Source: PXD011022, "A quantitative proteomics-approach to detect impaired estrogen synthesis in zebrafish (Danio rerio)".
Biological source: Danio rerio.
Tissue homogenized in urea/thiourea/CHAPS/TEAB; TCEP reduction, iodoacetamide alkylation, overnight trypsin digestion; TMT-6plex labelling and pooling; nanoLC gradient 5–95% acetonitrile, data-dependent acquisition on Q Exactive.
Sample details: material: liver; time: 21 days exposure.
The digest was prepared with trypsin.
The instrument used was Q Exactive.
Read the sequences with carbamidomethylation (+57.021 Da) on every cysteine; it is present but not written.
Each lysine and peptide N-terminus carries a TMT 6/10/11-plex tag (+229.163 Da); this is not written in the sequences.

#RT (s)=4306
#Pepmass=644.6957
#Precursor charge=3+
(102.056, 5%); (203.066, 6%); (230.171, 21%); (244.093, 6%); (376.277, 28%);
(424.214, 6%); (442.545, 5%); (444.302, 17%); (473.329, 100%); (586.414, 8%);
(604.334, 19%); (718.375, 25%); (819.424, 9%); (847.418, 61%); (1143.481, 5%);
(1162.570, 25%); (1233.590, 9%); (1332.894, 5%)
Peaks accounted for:
102.056,imm. E
203.066,internal SD
230.171,cleaved tag
244.093,internal NE
376.277,y1
444.302,b2
473.329,y2
586.414,y3
604.334,b3
718.375,b4
819.424,a5
847.418,b5
1162.570,b8
1233.590,b9
Match: TLCNEISDAIIPK
Estimated confidence: almost certain
Modified residues: only the fixed ones
Formula: C79[13C]8H148N18[15N]2O26S
Source protein: Collagen alpha-6(VI) chain isoform X1 (LOC100535278, A0AC58H351)
Position in protein: 797-809
Species: Danio rerio
Neutral mass: 1931.065 Da
Stretches of unproven order: T1-L2, I6-D8